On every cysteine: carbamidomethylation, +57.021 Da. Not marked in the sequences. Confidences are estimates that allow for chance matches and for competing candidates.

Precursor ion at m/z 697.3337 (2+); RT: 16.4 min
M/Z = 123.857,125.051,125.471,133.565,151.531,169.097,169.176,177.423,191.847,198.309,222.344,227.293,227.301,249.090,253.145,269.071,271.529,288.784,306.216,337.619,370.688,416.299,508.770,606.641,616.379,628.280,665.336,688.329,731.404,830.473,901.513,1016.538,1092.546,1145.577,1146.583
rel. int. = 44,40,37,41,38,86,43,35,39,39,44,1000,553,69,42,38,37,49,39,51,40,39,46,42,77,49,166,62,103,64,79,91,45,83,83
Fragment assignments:
ion	m/z
y3+	416.299
y5+	616.379
y6+	731.404
y7+	830.473
y8+	901.513
y9+	1016.538
y9++	508.770
y10+	1145.577
b2+	249.090
parent-CH4SO++	665.336
parent-H2O++	688.329
y10+ isotope	1146.583
Call: M(+15.99)TEDAVDAERLK, 99%
Chemical formula: C56H96N16O23S; Share of listed intensity explained: 28%; Cleavages seen: 7 of 11; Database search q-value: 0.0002; From protein: Complement C3 (C3, P01024); Protein positions: 990-1001; Neutral mass: 1392.653 Da; Specificity: one end was not made by the enzyme

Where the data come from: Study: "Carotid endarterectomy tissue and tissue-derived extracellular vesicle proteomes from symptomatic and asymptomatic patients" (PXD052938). Species sampled: Homo sapiens. Digestion protease: trypsin. Fragmentation: HCD; instrument: Orbitrap Exploris 480.